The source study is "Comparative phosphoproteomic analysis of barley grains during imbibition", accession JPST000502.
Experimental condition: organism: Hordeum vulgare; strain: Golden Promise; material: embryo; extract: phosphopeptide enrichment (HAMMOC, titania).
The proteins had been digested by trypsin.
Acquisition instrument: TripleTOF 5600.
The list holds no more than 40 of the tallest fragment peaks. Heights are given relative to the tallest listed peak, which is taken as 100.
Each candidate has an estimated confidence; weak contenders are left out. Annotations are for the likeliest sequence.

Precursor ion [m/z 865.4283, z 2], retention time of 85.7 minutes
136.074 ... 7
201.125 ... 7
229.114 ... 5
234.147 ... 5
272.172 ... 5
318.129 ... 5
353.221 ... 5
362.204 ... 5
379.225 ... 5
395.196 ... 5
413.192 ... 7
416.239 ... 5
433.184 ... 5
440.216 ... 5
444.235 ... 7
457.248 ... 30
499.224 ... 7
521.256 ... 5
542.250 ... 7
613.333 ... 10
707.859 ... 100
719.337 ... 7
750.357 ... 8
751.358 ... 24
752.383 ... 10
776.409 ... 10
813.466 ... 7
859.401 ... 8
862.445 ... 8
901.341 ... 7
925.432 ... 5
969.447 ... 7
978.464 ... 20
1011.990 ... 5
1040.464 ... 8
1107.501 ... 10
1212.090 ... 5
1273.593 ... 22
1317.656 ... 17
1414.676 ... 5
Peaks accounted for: 457.248 = y5; 613.333 = y7 +GV; 776.409 = y8 +Y; 978.464 = y9 +W[Oxidation]; 1107.501 = y10 +E; 1317.656 = y12 +PL; 1414.676 = y13 +P; 707.859 = y13++; 751.358 = y14++ +S; 229.114 = b2 +DI; 413.192 = b4 +SP; 752.383 = b7 +PLE; 1273.593 = b11; 440.216 = y5-NH3; 395.196 = b4-H2O; 201.125 = a2; 136.074 = Imm-Y
Sequence: DISPPLEW[Oxidation]YGVPGGAR
ID confidence: fairly confident
Elemental formula: C79H116N20O24
Calculated monoisotopic mass: 1728.8471 Da
Error: -2.9 ppm
Share of listed intensity explained: 67%
Neutral mass: 1728.842 Da
Residues the ladder does not order: D1-I2, P5-L6, G10-V11, P12-R16